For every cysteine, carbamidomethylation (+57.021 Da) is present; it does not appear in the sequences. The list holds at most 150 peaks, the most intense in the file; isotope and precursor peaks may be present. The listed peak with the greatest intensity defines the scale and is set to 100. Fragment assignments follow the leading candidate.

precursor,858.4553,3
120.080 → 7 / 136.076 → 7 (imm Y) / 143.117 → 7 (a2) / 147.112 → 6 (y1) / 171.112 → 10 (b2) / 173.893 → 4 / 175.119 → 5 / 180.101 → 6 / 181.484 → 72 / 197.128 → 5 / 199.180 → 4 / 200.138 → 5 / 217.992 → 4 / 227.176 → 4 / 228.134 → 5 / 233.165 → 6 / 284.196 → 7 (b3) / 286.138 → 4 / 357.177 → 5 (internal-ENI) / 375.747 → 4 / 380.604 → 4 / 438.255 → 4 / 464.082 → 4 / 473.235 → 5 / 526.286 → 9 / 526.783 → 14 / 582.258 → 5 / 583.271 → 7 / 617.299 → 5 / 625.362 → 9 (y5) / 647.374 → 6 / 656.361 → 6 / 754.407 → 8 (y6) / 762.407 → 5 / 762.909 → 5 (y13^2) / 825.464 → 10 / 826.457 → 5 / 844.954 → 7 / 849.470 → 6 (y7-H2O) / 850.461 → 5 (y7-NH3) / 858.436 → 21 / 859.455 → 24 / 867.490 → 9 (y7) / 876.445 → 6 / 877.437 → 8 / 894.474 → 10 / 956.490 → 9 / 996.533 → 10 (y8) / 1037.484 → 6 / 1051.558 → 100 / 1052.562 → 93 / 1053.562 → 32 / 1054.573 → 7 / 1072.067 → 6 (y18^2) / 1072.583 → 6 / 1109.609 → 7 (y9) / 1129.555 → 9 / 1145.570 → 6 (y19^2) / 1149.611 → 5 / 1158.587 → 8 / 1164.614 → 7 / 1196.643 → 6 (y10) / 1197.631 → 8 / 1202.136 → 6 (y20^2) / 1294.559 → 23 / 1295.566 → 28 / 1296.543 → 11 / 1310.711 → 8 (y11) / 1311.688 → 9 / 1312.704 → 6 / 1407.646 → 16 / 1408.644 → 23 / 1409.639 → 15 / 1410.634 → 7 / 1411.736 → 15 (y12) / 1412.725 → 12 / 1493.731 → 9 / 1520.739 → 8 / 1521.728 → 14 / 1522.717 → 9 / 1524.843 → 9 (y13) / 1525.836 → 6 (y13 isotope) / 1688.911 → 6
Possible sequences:
- AVLM[Oxidation]ENIVYLTNSLELEHIEVK [0.99]
Matched intensity: 17%
Bonds covered: 13 of 21
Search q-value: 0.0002
Protein match: Leucine--tRNA ligase, cytoplasmic (LARS1, Q9P2J5)
Protein positions: 1018-1039
Taxon: Homo sapiens
Precursor neutral mass: 2572.344 Da

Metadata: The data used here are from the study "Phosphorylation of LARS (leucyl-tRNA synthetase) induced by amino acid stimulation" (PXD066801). Sample from Homo sapiens. The sample: strain: HEK293T; material: cells; genotype: overexpression of FLAG-tagged LARS; extract: anti-FLAG affinity purification, in-gel digest of LARS band. Digestion protease: trypsin. The instrument used was Orbitrap Eclipse.